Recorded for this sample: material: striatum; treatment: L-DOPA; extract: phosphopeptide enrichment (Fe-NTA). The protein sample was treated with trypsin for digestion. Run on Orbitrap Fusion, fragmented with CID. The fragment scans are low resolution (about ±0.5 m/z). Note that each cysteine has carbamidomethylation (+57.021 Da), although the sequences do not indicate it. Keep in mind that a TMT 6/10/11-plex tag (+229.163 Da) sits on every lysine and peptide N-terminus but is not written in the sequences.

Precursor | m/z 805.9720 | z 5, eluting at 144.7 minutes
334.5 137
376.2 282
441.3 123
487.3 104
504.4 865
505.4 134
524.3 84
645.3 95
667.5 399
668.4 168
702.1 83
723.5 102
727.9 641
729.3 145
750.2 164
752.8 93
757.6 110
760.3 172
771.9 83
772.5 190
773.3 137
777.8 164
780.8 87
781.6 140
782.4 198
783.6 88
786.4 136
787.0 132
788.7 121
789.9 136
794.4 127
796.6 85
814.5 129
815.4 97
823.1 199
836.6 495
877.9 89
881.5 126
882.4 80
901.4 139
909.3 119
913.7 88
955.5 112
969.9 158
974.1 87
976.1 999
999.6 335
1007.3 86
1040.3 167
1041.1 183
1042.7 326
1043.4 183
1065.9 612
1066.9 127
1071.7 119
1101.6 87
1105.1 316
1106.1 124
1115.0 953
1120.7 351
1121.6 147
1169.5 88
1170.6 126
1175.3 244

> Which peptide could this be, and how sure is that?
{"AELEEM(ox)EEVHPS(ph)DEEEEETKAESFYQK": "98%"}

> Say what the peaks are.
976.1 b14²⁺
504.4 y2
667.5 y3
1120.7 b17-H3PO4²⁺ or b24³⁺
999.6 b21³⁺
1042.7 b22³⁺
1105.1 b16²⁺
376.2 y1
668.4 y3 M+1
901.4 y5
505.4 y2 M+1
814.5 y4
1169.5 b17²⁺
1101.6 y7